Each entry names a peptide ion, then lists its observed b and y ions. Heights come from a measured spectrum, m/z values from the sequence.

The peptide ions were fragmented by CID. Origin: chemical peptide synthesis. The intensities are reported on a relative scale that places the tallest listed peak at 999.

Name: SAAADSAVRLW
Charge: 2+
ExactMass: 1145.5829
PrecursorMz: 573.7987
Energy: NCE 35
mz_array: [205.097,230.114,301.151,318.181,366.214,415.212,416.178,423.727,459.246,471.754,474.282,494.764,503.210,530.283,644.388,673.315,731.420,829.416,846.447,917.484,942.500,988.521]
intensity_array: [360,136,146,628,1,136,293,15,30,138,974,294,147,24,288,418,357,903,488,209,999,137]
assignment: ["y1","b3","b4","y2","y6^2","b9^2","b5","y7^2","y8^2","b10^2","y3","y9^2","b6","y10^2","y5","b8","y6","b9","y7","y8","b10","y9"]

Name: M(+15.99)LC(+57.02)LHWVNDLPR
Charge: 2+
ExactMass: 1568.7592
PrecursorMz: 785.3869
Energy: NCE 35
mz_array: [261.127,272.172,357.201,385.256,421.157,429.193,450.240,500.283,518.770,534.241,535.749,575.312,593.263,614.326,649.805,655.327,671.300,698.331,711.869,713.394,857.380,899.473,956.448,1036.532,1070.491,1149.616,1185.518,1298.602,1309.647,1395.655,1422.731]
intensity_array: [51,115,88,761,195,13,4,49,86,58,25,29,34,386,84,352,285,27,91,472,200,836,243,776,49,248,999,183,137,24,19]
assignment: ["b2","y2","y6^2","y3","b3","b6^2","y7^2","y4","y8^2","b4","b8^2","y9^2","b9^2","y5","b10^2","y10^2","b5","b11^2","y11^2","y6","b6","y7","b7","y8","b8","y9","b9","b10","y10","b11","y11"]

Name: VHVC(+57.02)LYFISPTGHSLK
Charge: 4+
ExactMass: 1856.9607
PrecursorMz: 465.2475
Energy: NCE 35
mz_array: [130.602,147.113,162.101,168.605,174.118,181.108,214.790,237.135,247.141,248.620,260.197,276.152,305.163,313.847,321.682,336.203,347.229,362.870,370.208,386.694,413.725,417.224,454.919,460.228,470.267,484.288,496.234,504.587,508.262,516.770,533.598,541.285,541.309,543.801,560.286,571.292,609.318,625.332,642.357,659.337,681.874,739.410,756.377,772.381,811.424,826.442,919.449,939.526,1032.534,1119.566]
intensity_array: [1,7,1,1,1,1,7,9,14,3,12,7,46,51,4,8,6,321,251,360,365,169,15,1,33,4,53,6,7,64,7,28,28,999,40,5,331,233,14,12,7,52,16,147,1,21,50,1,1,1]
assignment: ["y2^2","y1","y4^3","b3^2","y3^2","y5^3","y6^3","b2","y7^3","b4^2","y2","y8^3","b5^2","y9^3","y6^2","b3","y3","y10^3","y7^2","b6^2","y8^2","y11^3","y12^3","b7^2","y9^2","y4","b4","b13^3","y13^3","b8^2","b14^3","y14^3","y5","y10^2","b9^2","b15^3","b5","y11^2","y6","b11^2","y12^2","y7","b13^2","b6","y14^2","y8","b7","y9","b8","b9"]

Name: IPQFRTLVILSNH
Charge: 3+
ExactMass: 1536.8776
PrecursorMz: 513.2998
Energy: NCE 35
mz_array: [156.077,179.079,211.144,235.622,270.120,292.164,321.690,339.203,341.698,357.152,372.214,398.240,428.756,470.236,478.290,486.271,526.814,534.832,583.320,591.374,600.348,634.890,642.372,664.378,682.388,712.904,743.420,795.472,856.504,896.520,955.572,1068.656]
intensity_array: [96,1,36,29,23,78,16,26,20,153,101,19,181,793,460,18,25,195,334,84,187,21,37,390,146,999,46,15,46,7,95,28]
assignment: ["y1","y3^2","b2","y4^2","y2","y5^2","b5^2","b3","y6^2","y3","b6^2","y7^2","b7^2","y4","b8^2","b4","y9^2","b9^2","y5","b10^2","y10^2","b11^2","b5","y11^2","y6","y12^2","b6","y7","b7","y8","b8","b9"]